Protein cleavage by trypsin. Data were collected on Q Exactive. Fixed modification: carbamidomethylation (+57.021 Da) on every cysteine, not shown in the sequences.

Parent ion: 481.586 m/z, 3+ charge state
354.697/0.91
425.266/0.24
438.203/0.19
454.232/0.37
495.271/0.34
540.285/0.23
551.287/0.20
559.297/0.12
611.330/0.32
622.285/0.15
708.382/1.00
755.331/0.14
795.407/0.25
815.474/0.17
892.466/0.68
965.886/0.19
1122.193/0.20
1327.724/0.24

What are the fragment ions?
y3 +HLR 425.266, y4 +D 540.285, y5 +A 611.330, y6 +P 708.382, y6 2+ 354.697, y7 +S 795.407, y8 +P 892.466, y9 2+ +P 495.271, y11 2+ +AG 559.297, b5 454.232, b6 +P 551.287, int PDAGP 438.203

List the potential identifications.
LPDAGPPSPADHLR
Confidence in the match: firm, 99%

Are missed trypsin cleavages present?
It has none.

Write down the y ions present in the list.
y3, y4, y5, y6, y7, y8, y9 and y11.